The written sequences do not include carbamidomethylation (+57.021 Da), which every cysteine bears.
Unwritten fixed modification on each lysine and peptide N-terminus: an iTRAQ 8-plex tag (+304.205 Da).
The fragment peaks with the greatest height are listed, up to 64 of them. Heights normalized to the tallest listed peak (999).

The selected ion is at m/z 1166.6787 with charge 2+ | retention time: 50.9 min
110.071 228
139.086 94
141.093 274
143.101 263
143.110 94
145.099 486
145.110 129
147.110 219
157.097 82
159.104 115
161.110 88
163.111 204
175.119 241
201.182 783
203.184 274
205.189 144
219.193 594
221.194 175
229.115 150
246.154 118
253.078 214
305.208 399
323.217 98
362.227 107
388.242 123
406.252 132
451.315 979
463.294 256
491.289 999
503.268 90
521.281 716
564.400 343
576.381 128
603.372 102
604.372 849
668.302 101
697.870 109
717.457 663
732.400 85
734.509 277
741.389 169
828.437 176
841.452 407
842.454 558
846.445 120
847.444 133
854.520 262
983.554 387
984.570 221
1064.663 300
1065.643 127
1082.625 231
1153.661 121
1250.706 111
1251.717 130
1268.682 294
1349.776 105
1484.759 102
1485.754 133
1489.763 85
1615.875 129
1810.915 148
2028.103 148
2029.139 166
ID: WILHEVADGSSVGIIK
Probability correct: 0.99
Lower-ranked matches: -
Modified residues: only the fixed ones
Formula: C93[13C]14H174N26[15N]2O29
Precursor error: +0.7 ppm
Matched intensity: 48%
Neutral mass: 2331.343 Da
Order not fixed by the main ion series: G9-V12
Fragment matches: {"110.071": "imm(H)", "157.097": "internal VG", "229.115": "internal EV", "305.208": "cleaved tag", "451.315": "y1", "463.294": "a1", "491.289": "b1", "564.400": "y2", "576.381": "a2", "604.372": "b2", "697.870": "b10-H2O++", "717.457": "b3", "734.509": "y4", "741.389": "b11-H2O++", "828.437": "b13++", "854.520": "b4", "983.554": "b5", "1064.663": "y8", "1082.625": "b6", "1153.661": "b7", "1250.706": "y10", "1251.717": "y10 isotope", "1268.682": "b8", "1349.776": "y11", "1615.875": "y13"}

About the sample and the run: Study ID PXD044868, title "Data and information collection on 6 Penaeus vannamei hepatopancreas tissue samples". The sample is from Penaeus vannamei. Sample details: material: hepatopancreas; treatment: white spot syndrome virus infection; time: 12 h post infection. enzyme=trypsin. The instrument in this experiment was Q Exactive HF.